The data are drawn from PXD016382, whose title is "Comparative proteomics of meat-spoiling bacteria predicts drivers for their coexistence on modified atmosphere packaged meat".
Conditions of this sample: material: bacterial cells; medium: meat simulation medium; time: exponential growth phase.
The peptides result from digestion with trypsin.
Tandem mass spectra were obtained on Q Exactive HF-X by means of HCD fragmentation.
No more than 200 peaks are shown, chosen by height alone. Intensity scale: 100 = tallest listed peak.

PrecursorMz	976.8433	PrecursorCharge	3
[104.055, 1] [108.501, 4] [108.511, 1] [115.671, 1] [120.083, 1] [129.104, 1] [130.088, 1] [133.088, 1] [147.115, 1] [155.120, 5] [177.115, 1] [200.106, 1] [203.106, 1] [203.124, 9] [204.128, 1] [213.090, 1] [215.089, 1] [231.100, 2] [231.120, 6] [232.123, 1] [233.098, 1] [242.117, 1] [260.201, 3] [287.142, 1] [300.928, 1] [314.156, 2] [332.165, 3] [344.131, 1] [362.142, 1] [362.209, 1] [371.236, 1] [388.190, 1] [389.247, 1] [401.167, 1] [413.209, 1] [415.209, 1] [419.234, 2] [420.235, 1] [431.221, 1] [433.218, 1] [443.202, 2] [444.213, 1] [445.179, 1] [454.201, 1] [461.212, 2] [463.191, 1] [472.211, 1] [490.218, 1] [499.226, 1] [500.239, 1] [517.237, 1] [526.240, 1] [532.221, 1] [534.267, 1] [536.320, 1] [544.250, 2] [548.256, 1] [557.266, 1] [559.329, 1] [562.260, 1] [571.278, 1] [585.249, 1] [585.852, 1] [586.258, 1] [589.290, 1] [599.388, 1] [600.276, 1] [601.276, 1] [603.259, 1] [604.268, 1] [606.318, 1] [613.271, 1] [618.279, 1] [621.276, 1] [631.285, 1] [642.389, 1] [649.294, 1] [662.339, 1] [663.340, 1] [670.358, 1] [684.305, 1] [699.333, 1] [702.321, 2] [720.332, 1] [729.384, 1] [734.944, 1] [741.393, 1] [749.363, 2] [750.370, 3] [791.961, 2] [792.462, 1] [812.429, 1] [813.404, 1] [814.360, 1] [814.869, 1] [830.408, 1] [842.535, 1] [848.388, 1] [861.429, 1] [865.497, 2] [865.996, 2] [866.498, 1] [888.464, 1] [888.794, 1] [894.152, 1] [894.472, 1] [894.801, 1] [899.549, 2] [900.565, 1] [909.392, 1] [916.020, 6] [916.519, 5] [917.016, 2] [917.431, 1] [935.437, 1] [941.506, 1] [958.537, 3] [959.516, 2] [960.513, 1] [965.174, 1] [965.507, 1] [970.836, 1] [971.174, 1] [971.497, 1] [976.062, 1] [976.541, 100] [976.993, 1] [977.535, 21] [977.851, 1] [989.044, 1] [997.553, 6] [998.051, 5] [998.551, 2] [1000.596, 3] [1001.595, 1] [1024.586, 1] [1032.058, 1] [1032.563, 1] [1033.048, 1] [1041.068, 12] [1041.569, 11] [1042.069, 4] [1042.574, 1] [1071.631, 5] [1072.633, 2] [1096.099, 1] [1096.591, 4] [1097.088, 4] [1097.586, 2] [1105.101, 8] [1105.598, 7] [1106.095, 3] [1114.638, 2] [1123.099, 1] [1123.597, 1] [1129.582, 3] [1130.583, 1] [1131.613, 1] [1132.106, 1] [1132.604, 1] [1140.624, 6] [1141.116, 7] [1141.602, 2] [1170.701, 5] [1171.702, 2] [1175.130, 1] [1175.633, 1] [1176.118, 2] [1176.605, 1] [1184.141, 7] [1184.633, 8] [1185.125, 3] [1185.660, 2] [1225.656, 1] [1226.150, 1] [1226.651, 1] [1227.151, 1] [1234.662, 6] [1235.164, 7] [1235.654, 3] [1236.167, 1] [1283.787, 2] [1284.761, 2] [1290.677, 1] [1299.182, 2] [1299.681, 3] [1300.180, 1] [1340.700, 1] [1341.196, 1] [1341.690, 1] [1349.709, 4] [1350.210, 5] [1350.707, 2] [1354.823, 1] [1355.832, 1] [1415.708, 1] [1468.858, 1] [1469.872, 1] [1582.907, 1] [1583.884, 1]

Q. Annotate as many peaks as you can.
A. 147.115 y1+, 260.201 y2+, 389.247 y3+, 599.388 y5+, 899.549 y8+, 1000.596 y9+, 1071.631 y10+, 536.320 y10++, 1170.701 y11+, 585.852 y11++, 1283.787 y12+, 642.389 y12++, 1354.823 y13+, 1468.858 y14+, 734.944 y14++, 1582.907 y15+, 791.961 y15++, 865.497 y16++, 916.020 y17++, 997.553 y18++, 1041.068 y19++, 1105.101 y20++, 1140.624 y21++, 1184.141 y22++, 1234.662 y23++, 1299.182 y24++, 1349.709 y25++, 231.120 b2+, 332.165 b3+, 461.212 b4+, 562.260 b5+, 649.294 b6+, 720.332 b7+, 848.388 b8+, 935.437 b9+, 129.104 y1-H2O+, 130.088 y1-NH3+, 371.236 y3-H2O+, 989.044 y18-NH3++, 1032.058 y19-H2O++, 1032.563 y19-NH3++, 1096.099 y20-H2O++, 1096.591 y20-NH3++, 1131.613 y21-H2O++, 1132.106 y21-NH3++, 1175.130 y22-H2O++, 1175.633 y22-NH3++, 1225.656 y23-H2O++, 1226.150 y23-NH3++, 1290.677 y24-NH3++, 1340.700 y25-H2O++, 314.156 b3-H2O+, 443.202 b4-H2O+, 544.250 b5-H2O+, 631.285 b6-H2O+, 702.321 b7-H2O+, 203.124 a2+, 433.218 a4+, 534.267 a5+, 970.836 prec-H2O+++, 200.106 int(AQ), 203.106 int(TE-CO), 213.090 int(TE-H2O), 215.089 int(MT-H2O), 231.100 int(TE), 233.098 int(MT), 344.131 int(MTE-H2O), 362.142 int(MTE), 388.190 int(TSAQ), 463.191 int(MTET), 499.226 int(SYTF), 526.240 int(YTFN), 104.055 imm M, 120.083 imm F, 204.128 a2+ M+1, 232.123 b2+ M+1, 792.462 y15++ M+1, 865.996 y16++ M+1, 866.498 y16++ M+2, 916.519 y17++ M+1, 917.016 y17++ M+2, 971.174 prec-H2O+++ M+1, 998.051 y18++ M+1, 998.551 y18++ M+2, 1001.595 y9+ M+1, 1041.569 y19++ M+1, 1042.069 y19++ M+2, 1042.574 y19++ M+3, 1072.633 y10+ M+1, 1097.088 y20-NH3++ M+1, 1097.586 y20-NH3++ M+2, 1105.598 y20++ M+1, 1106.095 y20++ M+2, 1132.604 y21-NH3++ M+1, 1141.116 y21++ M+1, 1171.702 y11+ M+1, 1184.633 y22++ M+1, 1185.125 y22++ M+2, 1226.651 y23-NH3++ M+1, 1227.151 y23-NH3++ M+2, 1235.164 y23++ M+1, 1299.681 y24++ M+1, 1300.180 y24++ M+2, 1341.196 y25-H2O++ M+1, 1341.690 y25-H2O++ M+2, 1350.210 y25++ M+1, 1350.707 y25++ M+2, 1355.832 y13+ M+1, 1469.872 y14+ M+1

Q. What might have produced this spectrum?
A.
* VMTETSAQSYTFNNAIVATGSRPIEIK 99%

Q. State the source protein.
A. Dihydrolipoyl dehydrogenase (lpdA, A0A7Z8G4T7, Carnobacterium divergens), residues 130 to 156.

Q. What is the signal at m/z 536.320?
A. You are looking at y10++ at m/z 536.320, which corresponds to the last 10 residues (ATGSRPIEIK), charge 2+.